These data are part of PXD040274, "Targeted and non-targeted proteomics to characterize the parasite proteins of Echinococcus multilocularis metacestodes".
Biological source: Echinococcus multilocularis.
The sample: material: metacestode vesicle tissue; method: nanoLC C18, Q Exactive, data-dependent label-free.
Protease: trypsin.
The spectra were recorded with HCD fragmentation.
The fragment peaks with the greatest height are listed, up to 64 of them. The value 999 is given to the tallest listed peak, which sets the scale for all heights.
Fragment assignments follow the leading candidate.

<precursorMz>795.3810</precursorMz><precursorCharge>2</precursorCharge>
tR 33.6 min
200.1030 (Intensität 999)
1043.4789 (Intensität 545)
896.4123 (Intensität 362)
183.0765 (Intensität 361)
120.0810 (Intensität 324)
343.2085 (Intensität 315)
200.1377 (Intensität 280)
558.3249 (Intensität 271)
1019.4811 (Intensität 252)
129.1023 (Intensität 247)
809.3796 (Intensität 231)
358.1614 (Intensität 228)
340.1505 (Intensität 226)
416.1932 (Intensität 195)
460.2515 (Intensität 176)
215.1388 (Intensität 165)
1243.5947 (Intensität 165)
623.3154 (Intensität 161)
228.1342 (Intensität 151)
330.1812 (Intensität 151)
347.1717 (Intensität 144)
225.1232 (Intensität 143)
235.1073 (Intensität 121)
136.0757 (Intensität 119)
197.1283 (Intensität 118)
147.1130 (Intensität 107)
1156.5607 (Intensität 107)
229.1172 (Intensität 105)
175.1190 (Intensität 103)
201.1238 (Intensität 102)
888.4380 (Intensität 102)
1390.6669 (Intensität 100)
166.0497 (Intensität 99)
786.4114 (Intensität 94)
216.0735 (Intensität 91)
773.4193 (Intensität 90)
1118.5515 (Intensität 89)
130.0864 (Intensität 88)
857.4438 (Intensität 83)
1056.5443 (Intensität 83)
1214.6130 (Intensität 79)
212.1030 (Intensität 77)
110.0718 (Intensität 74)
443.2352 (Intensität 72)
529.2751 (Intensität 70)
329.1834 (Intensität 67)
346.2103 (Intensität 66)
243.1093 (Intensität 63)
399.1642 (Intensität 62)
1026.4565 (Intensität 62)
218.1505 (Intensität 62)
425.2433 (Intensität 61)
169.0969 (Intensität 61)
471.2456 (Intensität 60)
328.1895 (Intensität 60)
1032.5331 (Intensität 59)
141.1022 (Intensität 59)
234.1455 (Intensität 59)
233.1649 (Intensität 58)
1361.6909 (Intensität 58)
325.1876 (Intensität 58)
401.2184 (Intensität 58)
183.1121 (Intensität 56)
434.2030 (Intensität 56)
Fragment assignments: 147.1130 y_1+ +K, 218.1505 y_2+ +A, 346.2103 y_3+ +Q, 460.2515 y_4+ +N, 623.3154 y_5+ +Y, 809.3796 y_7+ +GE, 896.4123 y_8+ +S, 1043.4789 y_9+ +F, 1156.5607 y_10+ +I, 1243.5947 y_11+ +S, 1390.6669 y_12+ +F, 200.1030 b_2+ +AQ, 347.1717 b_3+ +F, 434.2030 b_4+ +S, 129.1023 y_1-H2O+, 130.0864 y_1-NH3+, 200.1377 y_2-H2O+, 201.1238 y_2-NH3+, 329.1834 y_3-NH3+, 1026.4565 y_9-NH3+, 183.0765 b_2-NH3+, 416.1932 b_4-H2O+, 529.2751 b_5-H2O+, 235.1073 internal FS, 243.1093 internal NQ, 120.0810 immonium F, 136.0757 immonium Y
Sequences that fit:
* AQFSIFSGEYNQAK: 0.99
PTMs: none
Cleavages seen: 11 of 13
Protein: Eukaryotic translation initiation factor 3 (EmuJ_000738200, A0A068Y4X0)
Residues: 363-376
Species: Echinococcus multilocularis
Observed mass: 1588.747 Da
Stretches of unproven order: A1-Q2, G8-E9